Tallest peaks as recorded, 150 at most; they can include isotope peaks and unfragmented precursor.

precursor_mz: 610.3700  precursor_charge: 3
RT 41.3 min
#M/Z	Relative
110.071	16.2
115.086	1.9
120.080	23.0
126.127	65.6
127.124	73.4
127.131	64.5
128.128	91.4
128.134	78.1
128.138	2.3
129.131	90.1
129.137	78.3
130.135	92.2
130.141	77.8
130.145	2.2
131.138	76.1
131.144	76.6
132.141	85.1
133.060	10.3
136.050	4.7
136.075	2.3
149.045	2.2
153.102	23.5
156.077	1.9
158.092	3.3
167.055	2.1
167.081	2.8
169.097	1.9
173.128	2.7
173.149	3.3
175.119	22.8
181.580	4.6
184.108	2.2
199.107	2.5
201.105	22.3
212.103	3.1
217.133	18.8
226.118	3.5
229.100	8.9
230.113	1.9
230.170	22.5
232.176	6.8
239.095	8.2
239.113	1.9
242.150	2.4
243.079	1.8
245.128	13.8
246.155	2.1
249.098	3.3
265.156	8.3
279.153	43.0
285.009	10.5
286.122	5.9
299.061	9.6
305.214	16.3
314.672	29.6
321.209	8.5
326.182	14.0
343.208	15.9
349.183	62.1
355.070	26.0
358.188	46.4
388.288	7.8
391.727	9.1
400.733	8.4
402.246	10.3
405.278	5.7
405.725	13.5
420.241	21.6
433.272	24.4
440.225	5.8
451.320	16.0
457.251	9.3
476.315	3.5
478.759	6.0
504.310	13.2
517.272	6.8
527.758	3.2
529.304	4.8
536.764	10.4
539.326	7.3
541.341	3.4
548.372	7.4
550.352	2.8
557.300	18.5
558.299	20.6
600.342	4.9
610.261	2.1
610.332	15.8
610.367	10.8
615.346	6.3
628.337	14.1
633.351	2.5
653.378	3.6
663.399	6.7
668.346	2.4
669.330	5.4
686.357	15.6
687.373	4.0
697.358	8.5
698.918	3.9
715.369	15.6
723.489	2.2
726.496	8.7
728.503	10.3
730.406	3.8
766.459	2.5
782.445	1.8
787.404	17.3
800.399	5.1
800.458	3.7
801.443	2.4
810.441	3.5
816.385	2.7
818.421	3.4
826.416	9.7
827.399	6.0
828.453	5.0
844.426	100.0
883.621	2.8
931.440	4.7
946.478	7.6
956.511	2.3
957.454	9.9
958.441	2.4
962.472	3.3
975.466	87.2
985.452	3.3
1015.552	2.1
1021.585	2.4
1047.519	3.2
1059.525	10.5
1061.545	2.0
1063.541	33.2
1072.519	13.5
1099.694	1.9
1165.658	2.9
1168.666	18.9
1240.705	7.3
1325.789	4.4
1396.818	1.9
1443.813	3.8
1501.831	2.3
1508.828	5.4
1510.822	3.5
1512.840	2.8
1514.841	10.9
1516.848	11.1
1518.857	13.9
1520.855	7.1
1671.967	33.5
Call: [+304.2071]-QAPETDK[+304.2071]K[+304.2071] - 0.90
PTMs: a TMTpro tag on the N-terminus, a TMTpro tag on K7 and a TMTpro tag on K8 | Molecular formula: C62[13C]21H140N14[15N]6O24 | Theoretical neutral mass: 1828.0876 Da | Precursor mass error: +0.3 ppm | Share of listed intensity explained: 46% | Backbone bonds with an ion: 5 of 7 | Protein: Protein LYRIC (Mtdh, Q80WJ7) | Residues: 150-157 | Measured neutral mass: 1828.088 Da | Residues the ladder does not order: P3-E4, T5-D6
Annotated peaks:
- tag reporter, 126.127
- tag reporter, 127.124
- tag reporter, 127.131
- tag reporter, 128.128
- tag reporter, 128.134
- tag reporter, 128.138
- tag reporter, 129.131
- tag reporter, 129.137
- tag reporter, 130.135
- tag reporter, 130.141
- tag reporter, 130.145
- tag reporter, 131.138
- tag reporter, 131.144
- tag reporter, 132.141
- intact tag, 305.214
- a1, 405.278
- b1, 433.272
- y1, 451.320
- a2, 476.315
- b2, 504.310
- y4-18(2+), 541.341
- y4(2+), 550.352
- prec(3+), 610.367
- y6(2+), 663.399
- y7(2+), 698.918
- b4, 730.406
- y2, 883.621
- b6, 946.478
- y4, 1099.694
- y6, 1325.789
- y7, 1396.818

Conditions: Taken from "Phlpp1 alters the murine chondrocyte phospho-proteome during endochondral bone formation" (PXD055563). Derived from Mus musculus. Experimental condition: material: chondrocytes; extract: total protein (unenriched); fraction: 04. The protein sample was treated with trypsin for digestion. Recorded on Orbitrap Fusion Lumos.